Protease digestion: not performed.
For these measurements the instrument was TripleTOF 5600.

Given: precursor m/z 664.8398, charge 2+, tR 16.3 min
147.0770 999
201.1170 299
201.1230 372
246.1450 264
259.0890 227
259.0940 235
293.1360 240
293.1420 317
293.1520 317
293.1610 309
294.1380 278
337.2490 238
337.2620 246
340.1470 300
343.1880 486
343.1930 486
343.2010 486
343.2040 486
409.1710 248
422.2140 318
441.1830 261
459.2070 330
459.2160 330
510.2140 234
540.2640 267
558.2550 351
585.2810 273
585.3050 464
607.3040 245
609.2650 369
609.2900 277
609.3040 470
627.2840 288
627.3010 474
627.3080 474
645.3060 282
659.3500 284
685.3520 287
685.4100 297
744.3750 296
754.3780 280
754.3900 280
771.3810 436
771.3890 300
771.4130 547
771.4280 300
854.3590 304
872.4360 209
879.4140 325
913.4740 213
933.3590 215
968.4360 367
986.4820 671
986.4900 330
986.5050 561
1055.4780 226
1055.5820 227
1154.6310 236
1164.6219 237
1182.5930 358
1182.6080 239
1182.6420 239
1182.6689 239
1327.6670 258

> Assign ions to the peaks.
147.0770: y1+ +Q; 246.1450: y2+ +V; 343.2010: y3+ +P; 585.3050: y6+ +GAN; 771.3890: y8+ +SV; 459.2070: b4+; 645.3060: b6+ +VS; 744.3750: b7+ +V; 872.4360: b9+ +GA; 986.4820: b10+ +N; 1182.5930: b12+ +PV; 754.3780: y8-NH3+; 540.2640: b5-H2O+; 627.3010: b6-H2O+; 201.1230: a2+

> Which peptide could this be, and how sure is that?
EVTEVSVGANPVQ (confidence 99%)

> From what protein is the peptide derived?
SPARC (SPARC, P09486), residues 37 to 49.

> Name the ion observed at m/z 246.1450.
m/z 246.1450 corresponds to y2+, i.e. the last 2 residues (VQ), charge 1+.

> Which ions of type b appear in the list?
b4, b6, b7, b9, b10 and b12.

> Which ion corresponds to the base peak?
The ion y1+ accounts for m/z 147.0770: the last residue (Q), charge 1+.